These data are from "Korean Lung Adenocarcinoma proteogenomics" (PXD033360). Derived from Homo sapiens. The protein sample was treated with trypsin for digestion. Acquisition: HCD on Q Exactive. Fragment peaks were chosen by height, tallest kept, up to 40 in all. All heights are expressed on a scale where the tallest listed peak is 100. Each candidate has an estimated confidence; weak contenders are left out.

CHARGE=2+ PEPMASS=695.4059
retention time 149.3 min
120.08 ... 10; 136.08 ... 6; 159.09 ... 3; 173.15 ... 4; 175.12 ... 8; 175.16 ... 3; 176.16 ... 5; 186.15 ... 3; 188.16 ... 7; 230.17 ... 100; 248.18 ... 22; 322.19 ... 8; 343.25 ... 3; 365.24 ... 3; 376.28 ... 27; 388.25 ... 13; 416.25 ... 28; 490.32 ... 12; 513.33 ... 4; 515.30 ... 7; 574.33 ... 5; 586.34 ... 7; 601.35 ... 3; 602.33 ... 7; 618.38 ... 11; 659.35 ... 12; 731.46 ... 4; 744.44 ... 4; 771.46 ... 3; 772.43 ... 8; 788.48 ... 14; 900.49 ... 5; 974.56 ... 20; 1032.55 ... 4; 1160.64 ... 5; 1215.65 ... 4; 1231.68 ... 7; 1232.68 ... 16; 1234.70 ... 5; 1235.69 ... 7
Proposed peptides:
1. (+229.16)-WWGLQNK(+229.16) (confidence 0.99)
Mods: a TMT 6/10/11-plex tag on the N-terminus and a TMT 6/10/11-plex tag on K7
Error: +0.1 ppm
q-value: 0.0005
Species: Homo sapiens
Measured neutral mass: 1388.797 Da
Order not fixed by the main ion series: none
Peak annotations: y1 = 376.28, y2 = 490.32, y3 = 618.38, y4 = 731.46, y5 = 788.48, y6 = 974.56, b1 = 416.25, b2 = 602.33, b3 = 659.35, b4 = 772.43, b5 = 900.49, y3-NH3 = 601.35, y5-NH3 = 771.46, a1 = 388.25, a2 = 574.33, a4 = 744.44, Imm-W = 159.09, tag ion = 230.17